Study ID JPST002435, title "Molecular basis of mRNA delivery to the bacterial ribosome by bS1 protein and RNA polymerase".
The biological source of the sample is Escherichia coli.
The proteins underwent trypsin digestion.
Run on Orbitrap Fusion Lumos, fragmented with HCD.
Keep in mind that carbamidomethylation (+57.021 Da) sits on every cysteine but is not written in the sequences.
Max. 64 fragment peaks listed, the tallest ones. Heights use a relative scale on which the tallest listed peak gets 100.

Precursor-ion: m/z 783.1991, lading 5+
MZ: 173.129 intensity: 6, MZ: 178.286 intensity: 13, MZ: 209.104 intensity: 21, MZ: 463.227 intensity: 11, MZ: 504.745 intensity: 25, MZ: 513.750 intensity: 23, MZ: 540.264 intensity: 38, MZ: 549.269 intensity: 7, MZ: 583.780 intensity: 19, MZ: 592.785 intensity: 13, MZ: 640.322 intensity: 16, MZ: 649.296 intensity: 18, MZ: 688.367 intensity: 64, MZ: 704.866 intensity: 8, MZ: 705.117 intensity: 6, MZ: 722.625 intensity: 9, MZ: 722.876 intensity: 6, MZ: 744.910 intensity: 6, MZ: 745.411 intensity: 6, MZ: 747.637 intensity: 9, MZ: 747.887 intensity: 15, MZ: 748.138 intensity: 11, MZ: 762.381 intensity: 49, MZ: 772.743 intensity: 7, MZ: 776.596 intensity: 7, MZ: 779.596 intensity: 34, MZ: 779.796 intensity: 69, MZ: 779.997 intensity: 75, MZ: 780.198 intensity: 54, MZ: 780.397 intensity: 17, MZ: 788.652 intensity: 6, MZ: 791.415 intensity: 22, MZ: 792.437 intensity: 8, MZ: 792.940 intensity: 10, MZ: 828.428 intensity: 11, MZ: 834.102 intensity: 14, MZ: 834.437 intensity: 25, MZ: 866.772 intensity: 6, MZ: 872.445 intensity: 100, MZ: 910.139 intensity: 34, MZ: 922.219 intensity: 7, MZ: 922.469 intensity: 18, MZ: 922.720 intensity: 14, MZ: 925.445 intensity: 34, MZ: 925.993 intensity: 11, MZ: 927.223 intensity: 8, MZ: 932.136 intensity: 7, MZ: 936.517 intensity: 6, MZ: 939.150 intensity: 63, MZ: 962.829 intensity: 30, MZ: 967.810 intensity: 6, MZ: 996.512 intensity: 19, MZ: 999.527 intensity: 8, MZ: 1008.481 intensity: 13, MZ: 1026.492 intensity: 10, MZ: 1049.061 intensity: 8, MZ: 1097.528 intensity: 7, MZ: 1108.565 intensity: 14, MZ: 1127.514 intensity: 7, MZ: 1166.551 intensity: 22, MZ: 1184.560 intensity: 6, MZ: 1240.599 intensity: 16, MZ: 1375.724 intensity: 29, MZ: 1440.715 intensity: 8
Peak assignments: 936.517 [y9] | 1108.565 [y11 +GD] | 1375.724 [y14 +PGL] | 688.367 [y14(2+)] | 744.910 [y15(2+) +I] | 791.415 [y23(3+)] | 834.102 [y24(3+) +Q] | 872.445 [y25(3+) +D] | 910.139 [y26(3+) +I] | 939.150 [y27(3+) +S] | 962.829 [y28(3+) +A] | 996.512 [y29(3+) +T] | 209.104 [b2 +AH] | 649.296 [b6] | 762.381 [b7 +L] | 925.445 [b8 +Y] | 463.227 [b8(2+)] | 1026.492 [b9 +T] | 513.750 [b9(2+)] | 1097.528 [b10 +A] | 549.269 [b10(2+)] | 1184.560 [b11 +S] | 592.785 [b11(2+)] | 792.940 [y16-17(2+)] | 1008.481 [b9-18] | 504.745 [b9-18(2+)] | 540.264 [b10-18(2+)] | 1166.551 [b11-18] | 583.780 [b11-18(2+)] | 640.322 [b12-18(2+)] | 779.596 [parent-18(5+)] | 779.796 [parent-17(5+)] | 745.411 [y15(2+) isotope] | 779.997 [parent-17(5+) isotope] | 780.198 [parent-17(5+) 2nd isotope] | 780.397 [parent-17(5+) 3rd isotope] | 834.437 [y24(3+) isotope]
Peptide call: AHPDVELYTASIDQGLNEHGYIIPGLGDAGDKIFGTK
Match probability: 90%
PTMs: none
Formula: C175H267N45O57
Calculated monoisotopic mass: 3910.9377 Da
Matched intensity: 81%
Cleavages seen: 14 of 36
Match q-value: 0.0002
Protein: Uracil phosphoribosyltransferase (upp, P0A8F2)
Residues: 172-208
Residues whose order the peaks leave open: A1-H2, P3-E6, G15-I22, P24-L26, G27-D28, A29-K37